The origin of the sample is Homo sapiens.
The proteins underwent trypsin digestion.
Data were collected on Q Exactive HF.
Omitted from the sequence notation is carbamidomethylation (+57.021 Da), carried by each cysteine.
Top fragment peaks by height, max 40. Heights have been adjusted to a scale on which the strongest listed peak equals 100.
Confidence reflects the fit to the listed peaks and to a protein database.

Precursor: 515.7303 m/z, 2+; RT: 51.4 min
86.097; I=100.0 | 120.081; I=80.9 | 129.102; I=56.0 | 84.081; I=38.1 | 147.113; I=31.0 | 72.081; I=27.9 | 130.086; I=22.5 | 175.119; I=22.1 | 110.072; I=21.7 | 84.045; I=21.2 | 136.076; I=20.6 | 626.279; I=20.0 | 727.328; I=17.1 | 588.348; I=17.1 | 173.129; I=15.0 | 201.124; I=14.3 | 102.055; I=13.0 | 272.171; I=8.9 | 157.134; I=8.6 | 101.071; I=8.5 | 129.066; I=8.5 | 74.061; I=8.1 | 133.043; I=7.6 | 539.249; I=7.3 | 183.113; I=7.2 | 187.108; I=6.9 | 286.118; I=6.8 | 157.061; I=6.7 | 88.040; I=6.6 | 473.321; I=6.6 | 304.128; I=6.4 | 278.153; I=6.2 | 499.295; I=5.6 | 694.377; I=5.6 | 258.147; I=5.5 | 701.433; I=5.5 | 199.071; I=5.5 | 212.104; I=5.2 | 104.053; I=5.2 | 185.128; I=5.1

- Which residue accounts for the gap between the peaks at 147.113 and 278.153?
  The residue mass of methionine (M) is 131.040, which matches the gap of 131.040.

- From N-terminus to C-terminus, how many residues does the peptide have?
  Number of residues: 9.

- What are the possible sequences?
  * (fo)-QFTSSSSMK, 85%
* another sequence or form, 15%

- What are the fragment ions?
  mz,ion
147.113,y1
278.153,y2
539.249,y5
626.279,y6
727.328,y7
157.061,b1
304.128,b2
129.102,y1-H2O
130.086,y1-NH3
286.118,b2-H2O
129.066,a1
74.061,imm(T)
84.045,imm(Q-NH3)
84.081,imm(K-NH3)
101.071,imm(Q)
104.053,imm(M)
120.081,imm(F)

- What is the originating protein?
  Keratin, type I cytoskeletal 14 (KRT14, P02533), residues 7 to 15 (other genes whose proteins hold it: 1).

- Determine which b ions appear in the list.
  b1 and b2.

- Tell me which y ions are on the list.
  y1, y2, y5, y6 and y7.

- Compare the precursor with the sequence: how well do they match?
  The mass error is +2.3 ppm, as the calculated m/z is 515.7291.